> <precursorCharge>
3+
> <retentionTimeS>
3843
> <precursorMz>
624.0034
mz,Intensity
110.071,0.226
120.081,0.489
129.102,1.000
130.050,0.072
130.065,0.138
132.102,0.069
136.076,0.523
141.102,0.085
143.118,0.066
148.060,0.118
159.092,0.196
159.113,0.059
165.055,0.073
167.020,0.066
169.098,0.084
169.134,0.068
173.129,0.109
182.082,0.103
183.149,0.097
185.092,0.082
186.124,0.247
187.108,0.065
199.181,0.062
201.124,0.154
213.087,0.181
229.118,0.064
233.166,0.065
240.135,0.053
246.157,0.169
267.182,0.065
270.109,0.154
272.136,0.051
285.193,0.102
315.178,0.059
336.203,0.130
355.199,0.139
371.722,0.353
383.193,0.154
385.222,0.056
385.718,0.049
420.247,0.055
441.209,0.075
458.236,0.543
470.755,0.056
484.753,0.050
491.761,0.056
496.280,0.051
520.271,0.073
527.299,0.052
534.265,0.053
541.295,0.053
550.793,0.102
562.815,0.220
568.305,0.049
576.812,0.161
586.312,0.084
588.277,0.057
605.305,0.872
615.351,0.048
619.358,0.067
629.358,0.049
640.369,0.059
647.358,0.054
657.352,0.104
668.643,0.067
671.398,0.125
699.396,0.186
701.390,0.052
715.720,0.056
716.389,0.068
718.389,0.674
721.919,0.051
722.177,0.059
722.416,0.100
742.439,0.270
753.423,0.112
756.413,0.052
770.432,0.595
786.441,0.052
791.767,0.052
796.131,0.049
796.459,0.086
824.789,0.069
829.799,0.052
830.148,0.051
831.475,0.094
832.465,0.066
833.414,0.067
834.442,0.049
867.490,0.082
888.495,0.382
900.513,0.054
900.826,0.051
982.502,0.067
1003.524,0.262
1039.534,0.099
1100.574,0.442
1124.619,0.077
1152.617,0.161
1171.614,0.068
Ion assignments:
246.157: y2
458.236: y4
605.305: y5
718.389: y6
831.475: y7
888.495: y8
1003.524: y9
1100.574: y10
550.793: y10^2
1171.614: y11
272.136: b2
586.312: b4
699.396: b5
770.432: b6
385.718: b6^2
867.490: b7
491.761: b8^2
1039.534: b9
520.271: b9^2
1152.617: b10
576.812: b10^2
441.209: y4-17
588.277: y5-17
568.305: b4-18
671.398: a5
742.439: a6
1124.619: a10
141.102: int(AP-28)
169.098: int(AP)
185.092: int(PD-28)
213.087: int(PD)
270.109: int(PDG)
383.193: int(PDGL)
496.280: int(PDGLI)
120.081: imm(F)
159.092: imm(W)
Best candidate: RDKWLAPDGLIFPDRA (0.99)
PTMs: none
Chemical formula: C86H132N24O23
Monoisotopic mass: 1868.9897 Da
Bonds covered: 11 of 15
Precursor neutral mass: 1868.988 Da

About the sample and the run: The study covers Escherichia coli and Homo sapiens. A549 cells infected with Salmonella enterica; MAPP proteasome-peptide isolation, proteasome pull-down and whole-cell extract; trypsin digestion for shotgun; label-free LC-MS/MS on Orbitrap Exploris 480. Sample conditions: strain: A549; material: cells. No protease was added before measurement. Instrument: Orbitrap Exploris 480; fragmentation: HCD.